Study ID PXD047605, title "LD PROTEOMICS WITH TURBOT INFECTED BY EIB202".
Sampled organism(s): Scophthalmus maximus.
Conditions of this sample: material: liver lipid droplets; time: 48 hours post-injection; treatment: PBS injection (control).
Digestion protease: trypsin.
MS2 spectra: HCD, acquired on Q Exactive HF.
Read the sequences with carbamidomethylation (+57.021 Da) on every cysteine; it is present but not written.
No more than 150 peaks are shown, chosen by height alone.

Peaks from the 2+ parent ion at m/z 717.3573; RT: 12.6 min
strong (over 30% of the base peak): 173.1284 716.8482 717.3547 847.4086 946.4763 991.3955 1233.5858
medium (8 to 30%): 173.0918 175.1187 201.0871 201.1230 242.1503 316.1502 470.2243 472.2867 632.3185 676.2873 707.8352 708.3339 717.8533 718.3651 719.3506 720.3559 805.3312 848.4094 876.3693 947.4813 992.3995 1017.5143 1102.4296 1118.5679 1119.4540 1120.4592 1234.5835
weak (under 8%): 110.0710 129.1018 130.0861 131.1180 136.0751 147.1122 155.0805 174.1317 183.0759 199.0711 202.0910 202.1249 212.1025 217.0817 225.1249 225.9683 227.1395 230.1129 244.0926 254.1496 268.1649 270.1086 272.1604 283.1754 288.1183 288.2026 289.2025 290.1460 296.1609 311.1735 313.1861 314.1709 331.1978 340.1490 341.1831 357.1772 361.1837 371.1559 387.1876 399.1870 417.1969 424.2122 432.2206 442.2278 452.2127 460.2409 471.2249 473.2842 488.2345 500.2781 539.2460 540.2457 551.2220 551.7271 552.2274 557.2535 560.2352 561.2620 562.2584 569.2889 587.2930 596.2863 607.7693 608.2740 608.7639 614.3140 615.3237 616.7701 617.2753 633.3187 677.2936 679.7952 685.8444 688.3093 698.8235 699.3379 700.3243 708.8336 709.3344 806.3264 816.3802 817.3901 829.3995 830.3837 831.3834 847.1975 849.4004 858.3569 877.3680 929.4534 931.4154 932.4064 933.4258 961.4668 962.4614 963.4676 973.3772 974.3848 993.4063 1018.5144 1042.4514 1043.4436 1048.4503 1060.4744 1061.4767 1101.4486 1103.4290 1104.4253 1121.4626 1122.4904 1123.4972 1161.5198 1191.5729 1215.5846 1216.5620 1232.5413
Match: TVDTAVQSCPTVR
Reliability: 99%
Mods: only the fixed ones
Precursor error: +1.4 ppm
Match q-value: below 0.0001
Observed mass: 1432.700 Da
Order not fixed by the main ion series: T1-V2, P10-V12
Annotation:
155.0805 int(TA-H2O)
173.0918 int(TA)
173.1284 a2
174.1317 a2+i
175.1187 y1
199.0711 int(DT-H2O)
201.1230 b2
202.1249 b2+i
217.0817 int(DT)
254.1496 int(TAV-H2O)
270.1086 int(DTA-H2O)
272.1604 int(TAV)
288.1183 int(DTA)
316.1502 b3
387.1876 int(VDTA)
399.1870 b4-H2O
417.1969 b4
424.2122 y7(2+)
460.2409 a5
470.2243 b5-H2O
471.2249 b5-H2O+i
472.2867 y4
488.2345 b5
569.2889 b6-H2O
632.3185 y5
633.3187 y5+i
717.3547 p(2+)
717.8533 p(2+)+i
719.3506 y6
720.3559 y6+i
829.3995 y7-H2O
830.3837 y7-NH3
831.3834 y7-NH3+i
847.4086 y7
848.4094 y7+i
929.4534 y8-NH3
946.4763 y8
947.4813 y8+i
1017.5143 y9
1018.5144 y9+i
1042.4514 b10-NH3
1118.5679 y10
1215.5846 y11-H2O
1216.5620 y11-NH3
1233.5858 y11
1234.5835 y11+i
Likely also present: EALQDAEDEAARD (2+, m/z 716.81): b2 201.0871, y2 290.1460, b3 314.1709, y3 361.1837, y4 432.2206, b4 442.2278, b5 557.2535, y5 561.2620, y6 676.2873, y7 805.3312, y8 876.3693, y9 991.3955, y10 1119.4540, y11 1232.5413